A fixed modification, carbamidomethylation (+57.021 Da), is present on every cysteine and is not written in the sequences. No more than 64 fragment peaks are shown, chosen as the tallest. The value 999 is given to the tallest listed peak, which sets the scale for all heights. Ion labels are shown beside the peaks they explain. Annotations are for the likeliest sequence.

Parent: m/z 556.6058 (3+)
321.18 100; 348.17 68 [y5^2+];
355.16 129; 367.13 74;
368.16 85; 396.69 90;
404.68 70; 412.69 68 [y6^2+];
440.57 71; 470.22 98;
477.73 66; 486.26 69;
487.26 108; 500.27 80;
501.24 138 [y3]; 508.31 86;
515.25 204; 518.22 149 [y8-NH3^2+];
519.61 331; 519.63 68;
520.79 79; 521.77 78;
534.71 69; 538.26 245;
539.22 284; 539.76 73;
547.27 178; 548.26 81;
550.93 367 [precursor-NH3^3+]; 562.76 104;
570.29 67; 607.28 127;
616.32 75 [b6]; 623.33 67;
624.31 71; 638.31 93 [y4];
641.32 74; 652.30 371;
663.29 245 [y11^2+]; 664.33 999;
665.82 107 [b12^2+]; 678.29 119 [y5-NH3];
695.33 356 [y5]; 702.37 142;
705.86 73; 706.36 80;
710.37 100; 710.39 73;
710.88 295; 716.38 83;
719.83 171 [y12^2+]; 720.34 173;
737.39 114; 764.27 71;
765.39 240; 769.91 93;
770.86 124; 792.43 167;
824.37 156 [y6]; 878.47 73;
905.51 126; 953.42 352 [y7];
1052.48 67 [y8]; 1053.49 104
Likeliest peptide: KTLSDAVEEGHYYR
Estimated confidence: near certain
Formula: C73H110N20O25; Calculated mass: 1666.7951 Da; Mass error: +0.3 ppm; Share of listed intensity explained: 27%; Bonds covered: 9 of 13; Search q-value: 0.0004; Protein match: SGNH hydrolase-type esterase domain-containing protein (EDS130_LOCUS25485, A0A814TV26); Position in protein: 77-90; Neutral mass: 1666.796 Da

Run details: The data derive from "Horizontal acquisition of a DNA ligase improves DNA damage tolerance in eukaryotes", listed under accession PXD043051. The biological material was derived from Adineta vaga. The protease used was trypsin. The instrument was timsTOF Pro.